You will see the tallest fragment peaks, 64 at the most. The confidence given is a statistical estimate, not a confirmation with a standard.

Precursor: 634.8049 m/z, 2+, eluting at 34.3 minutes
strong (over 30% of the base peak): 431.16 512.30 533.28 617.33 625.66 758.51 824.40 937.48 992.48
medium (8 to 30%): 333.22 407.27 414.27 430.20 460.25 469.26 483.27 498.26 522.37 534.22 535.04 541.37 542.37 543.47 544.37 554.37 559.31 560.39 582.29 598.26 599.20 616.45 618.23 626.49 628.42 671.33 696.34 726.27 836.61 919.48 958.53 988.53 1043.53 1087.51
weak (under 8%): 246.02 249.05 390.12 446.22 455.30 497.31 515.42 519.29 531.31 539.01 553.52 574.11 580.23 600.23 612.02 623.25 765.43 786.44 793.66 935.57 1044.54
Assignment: SKDVLQGTEEY
Certainty: probable, 90%
Molecular formula: C54H85N13O22
Theoretical neutral mass: 1267.5932 Da
Precursor error: +1.6 ppm
Explained intensity: 15%
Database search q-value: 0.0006
Precursor neutral mass: 1267.595 Da
Termini: one end was not made by the enzyme
Stretches of unproven order: S1-V4, T8-E9
Peaks accounted for: b(4) at 430.20; a(5) at 515.42; y(4) at 541.37; b(5) at 543.47; y(5)-H2O at 580.23; y(5) at 598.26; p-H2O++ at 625.66; b(6) at 671.33; y(6) at 726.27; b(9) at 958.53; b(10) at 1087.51

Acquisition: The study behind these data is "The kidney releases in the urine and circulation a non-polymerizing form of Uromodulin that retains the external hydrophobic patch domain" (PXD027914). Taxon: Homo sapiens. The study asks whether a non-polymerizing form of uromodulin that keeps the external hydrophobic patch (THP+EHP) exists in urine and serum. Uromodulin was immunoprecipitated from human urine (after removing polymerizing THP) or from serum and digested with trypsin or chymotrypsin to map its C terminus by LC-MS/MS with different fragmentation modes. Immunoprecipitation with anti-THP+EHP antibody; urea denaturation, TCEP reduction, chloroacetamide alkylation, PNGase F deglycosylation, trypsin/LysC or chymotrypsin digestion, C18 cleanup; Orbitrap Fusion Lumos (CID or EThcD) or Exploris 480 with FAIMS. Conditions of this sample: method: Orbitrap Fusion Lumos, chymotrypsin digest, CID. Digestion of the proteins employed chymotrypsin. Fragmentation method: CID. Fragment m/z values are accurate only to about 0.5.